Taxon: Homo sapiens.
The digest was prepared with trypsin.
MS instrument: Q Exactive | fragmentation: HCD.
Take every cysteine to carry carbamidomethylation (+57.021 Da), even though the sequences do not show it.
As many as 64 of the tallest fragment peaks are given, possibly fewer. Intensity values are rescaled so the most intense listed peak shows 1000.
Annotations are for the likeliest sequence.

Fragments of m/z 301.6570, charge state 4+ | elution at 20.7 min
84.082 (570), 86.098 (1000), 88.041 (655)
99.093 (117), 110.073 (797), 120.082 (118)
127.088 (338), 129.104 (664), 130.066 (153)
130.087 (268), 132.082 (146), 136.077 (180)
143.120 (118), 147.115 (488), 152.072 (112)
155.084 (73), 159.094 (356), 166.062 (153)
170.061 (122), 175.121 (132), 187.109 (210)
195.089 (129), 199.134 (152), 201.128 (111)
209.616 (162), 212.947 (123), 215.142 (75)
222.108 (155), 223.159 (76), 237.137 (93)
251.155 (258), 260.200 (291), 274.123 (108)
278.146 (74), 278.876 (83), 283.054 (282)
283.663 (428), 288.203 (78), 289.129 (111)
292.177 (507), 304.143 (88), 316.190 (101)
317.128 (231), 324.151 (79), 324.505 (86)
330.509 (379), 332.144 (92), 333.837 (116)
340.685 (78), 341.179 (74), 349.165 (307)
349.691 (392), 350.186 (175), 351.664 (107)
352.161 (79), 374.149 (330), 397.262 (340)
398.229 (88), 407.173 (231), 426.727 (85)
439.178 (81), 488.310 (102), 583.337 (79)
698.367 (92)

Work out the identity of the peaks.
* 84.082 = imm. K-NH3
* 86.098 = imm. L/I
* 88.041 = a1
* 110.073 = imm. H
* 127.088 = int(GP-CO)
* 129.104 = y1-H2O
* 130.087 = y1-NH3
* 147.115 = y1
* 155.084 = int(GP)
* 159.094 = imm. W
* 187.109 = a2
* 195.089 = int(HG)
* 199.134 = y3++
* 223.159 = int(HL-CO)
* 237.137 = int(VH)
* 251.155 = int(HL)
* 260.200 = y2
* 283.663 = y4-NH3++
* 292.177 = y4++
* 324.151 = int(WH)
* 330.509 = y8+++
* 340.685 = y5-H2O++
* 341.179 = y5-NH3++
* 349.691 = y5++
* 352.161 = b3
* 397.262 = y3
* 407.173 = int(HGPD)
* 426.727 = y7++
* 439.178 = int(DWH)
* 583.337 = y4
* 698.367 = y5

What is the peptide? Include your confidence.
{"DVHGPDWHLK": 0.99}